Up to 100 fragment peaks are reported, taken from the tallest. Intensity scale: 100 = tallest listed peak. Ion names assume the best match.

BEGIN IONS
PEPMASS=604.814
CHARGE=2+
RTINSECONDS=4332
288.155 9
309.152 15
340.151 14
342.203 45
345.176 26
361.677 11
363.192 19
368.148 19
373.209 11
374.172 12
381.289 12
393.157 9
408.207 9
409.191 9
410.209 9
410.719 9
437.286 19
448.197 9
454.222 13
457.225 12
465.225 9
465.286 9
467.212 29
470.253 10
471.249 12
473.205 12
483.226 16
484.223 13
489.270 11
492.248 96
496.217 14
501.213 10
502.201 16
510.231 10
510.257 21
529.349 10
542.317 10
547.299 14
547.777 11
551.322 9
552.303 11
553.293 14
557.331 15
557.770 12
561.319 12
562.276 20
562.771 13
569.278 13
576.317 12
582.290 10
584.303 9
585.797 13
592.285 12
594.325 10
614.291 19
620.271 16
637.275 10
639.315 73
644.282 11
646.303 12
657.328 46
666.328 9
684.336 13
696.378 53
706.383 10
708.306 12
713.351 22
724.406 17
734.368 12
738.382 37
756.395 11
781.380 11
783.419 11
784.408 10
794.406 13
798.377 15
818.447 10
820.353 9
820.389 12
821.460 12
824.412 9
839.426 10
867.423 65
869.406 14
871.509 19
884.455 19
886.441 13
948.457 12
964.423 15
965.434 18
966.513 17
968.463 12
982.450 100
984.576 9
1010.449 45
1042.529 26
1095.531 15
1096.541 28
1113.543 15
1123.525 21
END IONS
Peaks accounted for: nothing assigned
Candidate peptides: no peptide assigned
Observed mass: 1207.613 Da

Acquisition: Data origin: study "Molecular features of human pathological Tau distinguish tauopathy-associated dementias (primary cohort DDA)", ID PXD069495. The sample under study is from Homo sapiens. Conditions of this sample: material: cerebral cortex; clinical group: chronic traumatic encephalopathy; extract: sarkosyl-insoluble fraction. Protease for the digest: trypsin. Note that the instrument was timsTOF Pro.